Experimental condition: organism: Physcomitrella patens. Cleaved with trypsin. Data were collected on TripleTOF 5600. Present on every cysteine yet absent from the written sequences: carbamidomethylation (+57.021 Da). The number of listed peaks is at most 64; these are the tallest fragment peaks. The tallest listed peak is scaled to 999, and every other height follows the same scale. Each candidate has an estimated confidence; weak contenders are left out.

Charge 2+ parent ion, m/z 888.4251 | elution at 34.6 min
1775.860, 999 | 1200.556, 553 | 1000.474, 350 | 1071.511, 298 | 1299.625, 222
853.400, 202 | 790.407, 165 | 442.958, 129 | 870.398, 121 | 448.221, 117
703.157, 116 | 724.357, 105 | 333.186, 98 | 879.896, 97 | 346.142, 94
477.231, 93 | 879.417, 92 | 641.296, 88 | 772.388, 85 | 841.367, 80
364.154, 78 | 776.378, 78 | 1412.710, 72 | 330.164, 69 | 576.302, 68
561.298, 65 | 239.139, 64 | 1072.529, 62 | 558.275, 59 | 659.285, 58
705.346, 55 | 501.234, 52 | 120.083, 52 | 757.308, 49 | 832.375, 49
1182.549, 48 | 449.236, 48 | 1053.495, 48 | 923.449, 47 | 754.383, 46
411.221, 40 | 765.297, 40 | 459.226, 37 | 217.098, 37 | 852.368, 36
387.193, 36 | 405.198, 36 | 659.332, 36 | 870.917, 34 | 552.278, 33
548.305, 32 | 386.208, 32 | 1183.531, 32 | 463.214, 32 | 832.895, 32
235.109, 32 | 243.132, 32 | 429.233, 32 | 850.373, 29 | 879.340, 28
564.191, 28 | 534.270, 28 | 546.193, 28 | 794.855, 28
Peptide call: FSELVEAFEYLDTGR
Probability: 99%
Runners-up: n/a
PTMs: none; Elemental formula: C81H118N18O27; Precursor mass error: -3.2 ppm; Intensity explained: 69%; Measured neutral mass: 1774.836 Da
Annotated peaks: 1775.860 p | 1200.556 y10 | 1000.474 y8 | 1071.511 y9 | 1299.625 y11 | 853.400 y7 | 448.221 y4 | 724.357 y6 | 333.186 y3 | 346.142 b3-H2O | 477.231 b4 | 879.417 p-H2O^2 | 364.154 b3 | 776.378 b7 | 1412.710 y12 | 330.164 SEL internal | 576.302 b5 | 561.298 y5 | 705.346 b6 | 120.083 imm. F | 1182.549 y10-H2O | 449.236 a4 | 1053.495 y9-H2O | 923.449 b8 | 459.226 b4-H2O | 217.098 b2-H2O | 548.305 a5 | 1183.531 y10-NH3 | 235.109 b2 | 243.132 EL internal | 429.233 SELV internal